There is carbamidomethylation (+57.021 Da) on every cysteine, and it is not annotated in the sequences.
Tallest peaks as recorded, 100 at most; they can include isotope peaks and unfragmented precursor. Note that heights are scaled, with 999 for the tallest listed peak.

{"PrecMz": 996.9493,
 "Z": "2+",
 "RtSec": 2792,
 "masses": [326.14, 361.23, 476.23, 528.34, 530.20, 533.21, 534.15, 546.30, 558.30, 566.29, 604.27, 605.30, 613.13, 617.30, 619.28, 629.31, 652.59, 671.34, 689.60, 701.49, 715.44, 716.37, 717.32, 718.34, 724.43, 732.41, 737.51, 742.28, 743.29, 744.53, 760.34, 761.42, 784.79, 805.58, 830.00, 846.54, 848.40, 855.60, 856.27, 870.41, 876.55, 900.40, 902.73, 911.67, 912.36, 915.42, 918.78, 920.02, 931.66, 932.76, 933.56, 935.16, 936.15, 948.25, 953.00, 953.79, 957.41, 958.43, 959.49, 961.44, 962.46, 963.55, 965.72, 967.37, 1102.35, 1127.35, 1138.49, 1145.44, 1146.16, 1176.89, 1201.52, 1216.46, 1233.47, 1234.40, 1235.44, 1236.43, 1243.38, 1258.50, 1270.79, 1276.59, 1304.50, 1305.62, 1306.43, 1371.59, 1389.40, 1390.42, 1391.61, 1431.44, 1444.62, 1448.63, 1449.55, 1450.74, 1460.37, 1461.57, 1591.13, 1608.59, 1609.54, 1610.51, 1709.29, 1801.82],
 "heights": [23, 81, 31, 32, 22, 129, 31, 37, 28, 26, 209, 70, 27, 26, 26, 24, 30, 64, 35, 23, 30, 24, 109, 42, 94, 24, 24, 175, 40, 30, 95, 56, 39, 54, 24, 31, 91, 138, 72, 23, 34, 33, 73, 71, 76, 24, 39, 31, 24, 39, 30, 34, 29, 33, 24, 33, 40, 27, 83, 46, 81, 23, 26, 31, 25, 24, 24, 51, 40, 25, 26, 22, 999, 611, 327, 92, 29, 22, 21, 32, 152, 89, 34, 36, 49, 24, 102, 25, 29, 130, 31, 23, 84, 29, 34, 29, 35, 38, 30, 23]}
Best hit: AVLTCGSAPCQMIAGDGER - 0.99
Monoisotopic mass: 1991.8863 Da | Explained intensity: 59% | Bonds covered: 13 of 18 | Organism: Trypanosoma cruzi | Observed mass: 1991.884 Da | Residues whose order the peaks leave open: V2-L3, P9-Q11, G17-R19
Ions assigned: y3 = 361.23, y4 = 476.23, y5 = 533.21, y5 13C = 534.15, y6 = 604.27, y6 13C = 605.30, y11^2+ = 617.30, b7-H2O = 671.34, y7 = 717.32, y7 13C = 718.34, a8 = 732.41, b8-H2O = 742.28, b8-H2O 13C = 743.29, b8 = 760.34, b8 13C = 761.42, y8 = 848.40, y16^2+ = 855.60, y9-NH3 = 959.49, y18^2+ = 961.44, b11 = 1145.44, y11-NH3 = 1216.46, y11 = 1233.47, y11 13C = 1234.40, b12-H2O = 1258.50, b12 = 1276.59, y12 = 1304.50, y12 13C = 1305.62, b13-H2O = 1371.59, y13 = 1391.61, y14 = 1448.63, y14 13C = 1449.55, y15 = 1608.59, y15 13C = 1609.54, b18-NH3 = 1801.82

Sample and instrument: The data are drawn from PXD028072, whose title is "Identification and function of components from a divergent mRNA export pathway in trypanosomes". Species sampled: Trypanosoma cruzi Dm28c. Sample details: strain: Dm28c; treatment: pull-down bait TcSub2. The peptides come from proteins digested with trypsin. Instrument | LTQ Orbitrap XL ETD. Fragment m/z values are accurate only to about 0.5.